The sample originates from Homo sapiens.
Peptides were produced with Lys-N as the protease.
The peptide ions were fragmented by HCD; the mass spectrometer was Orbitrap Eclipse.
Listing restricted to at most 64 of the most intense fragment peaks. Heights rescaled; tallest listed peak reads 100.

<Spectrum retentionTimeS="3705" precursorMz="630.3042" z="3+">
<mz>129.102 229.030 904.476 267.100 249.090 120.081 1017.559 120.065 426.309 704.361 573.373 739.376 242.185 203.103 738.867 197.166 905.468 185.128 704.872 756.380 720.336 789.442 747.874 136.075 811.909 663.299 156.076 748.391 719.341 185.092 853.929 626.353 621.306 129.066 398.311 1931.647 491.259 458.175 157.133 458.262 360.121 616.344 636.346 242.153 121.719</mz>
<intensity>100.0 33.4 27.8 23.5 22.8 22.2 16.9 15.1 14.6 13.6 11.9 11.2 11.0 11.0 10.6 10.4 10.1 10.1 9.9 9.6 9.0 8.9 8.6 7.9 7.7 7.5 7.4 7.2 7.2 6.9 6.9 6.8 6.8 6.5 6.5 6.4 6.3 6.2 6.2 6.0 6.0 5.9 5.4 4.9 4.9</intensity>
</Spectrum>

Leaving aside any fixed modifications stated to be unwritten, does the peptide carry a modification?
Yes, it has oxidation on M11 and oxidation on M15.

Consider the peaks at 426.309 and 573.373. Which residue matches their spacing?
The gap amounts to 147.064; the matching residue is phenylalanine (F) at residue mass 147.068.

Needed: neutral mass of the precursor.
It is 1887.891 Da, since (m/z − 1.00728) × 3 gives that value.

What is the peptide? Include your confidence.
{"KLAIFTDDIKM(+15.99)DSQM(+15.99)T": "99%"}

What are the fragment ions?
120.07 is y1, 267.10 is y2, 242.19 is b2, 426.31 is b4, 573.37 is b5, 789.44 is b7, 904.48 is b8, 1017.56 is b9, 704.36 is b12^2, 747.87 is b13^2, 811.91 is b14^2, 203.10 is y2-64, 249.09 is y2-18, 738.87 is b13-18^2, 398.31 is a4, 157.13 is int LA-28, 185.13 is int LA, 120.08 is imm(F), 739.38 is b13-18^2 isotope